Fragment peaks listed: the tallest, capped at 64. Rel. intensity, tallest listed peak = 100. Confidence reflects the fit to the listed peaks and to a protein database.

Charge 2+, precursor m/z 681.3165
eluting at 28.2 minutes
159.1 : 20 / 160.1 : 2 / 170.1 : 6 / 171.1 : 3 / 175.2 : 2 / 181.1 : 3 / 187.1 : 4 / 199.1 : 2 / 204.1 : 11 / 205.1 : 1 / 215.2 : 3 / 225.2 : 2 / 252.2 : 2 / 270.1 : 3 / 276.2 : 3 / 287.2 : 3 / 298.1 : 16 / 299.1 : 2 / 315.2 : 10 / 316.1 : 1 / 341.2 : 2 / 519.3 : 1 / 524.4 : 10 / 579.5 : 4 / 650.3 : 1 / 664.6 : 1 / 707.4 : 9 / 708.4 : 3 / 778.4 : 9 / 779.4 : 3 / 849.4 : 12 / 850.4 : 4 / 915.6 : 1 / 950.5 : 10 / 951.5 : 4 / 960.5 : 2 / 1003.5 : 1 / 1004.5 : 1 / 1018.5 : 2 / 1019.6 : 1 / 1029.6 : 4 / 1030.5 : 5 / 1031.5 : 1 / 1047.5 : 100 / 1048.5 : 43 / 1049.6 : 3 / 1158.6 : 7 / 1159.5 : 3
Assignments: y10 at 1047.5, y10 13C at 1048.5, b2-NH3 at 298.1, y8 at 849.4, y9 at 950.5, y10^2 at 524.4, b2 at 315.2, y6 at 707.4, y7 at 778.4, y11-NH3 at 1158.6, y10-NH3 at 1030.5, y8 13C at 850.4, y10-H2O at 1029.6, y11-H2O^2 at 579.5, y9 13C at 951.5, y2 at 276.2, y6 13C at 708.4, y7 13C at 779.4, a2 at 287.2, y1 at 175.2, y5 at 650.3, y10-NH3 13C at 1031.5, y4 at 519.3
Candidate: WQPTAAGMNETR, 99%
Mods: none; Precursor error: -0.7 ppm; Backbone bonds with an ion: 9 of 11; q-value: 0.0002; Measured neutral mass: 1360.618 Da; Residues the ladder does not order: W1-Q2, N9-E10

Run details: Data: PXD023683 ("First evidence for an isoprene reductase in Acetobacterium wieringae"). Recorded for this sample: organism: enrichment culture (Acetobacterium wieringae and Comamonas sp.); material: cells; medium: H2/bicarbonate minimal medium; treatment: isoprene; time: 10 days. Digestion protease: trypsin. The instrument in this experiment was Orbitrap Fusion Lumos; ions were fragmented by HCD. The fragment scans are low resolution (about ±0.5 m/z).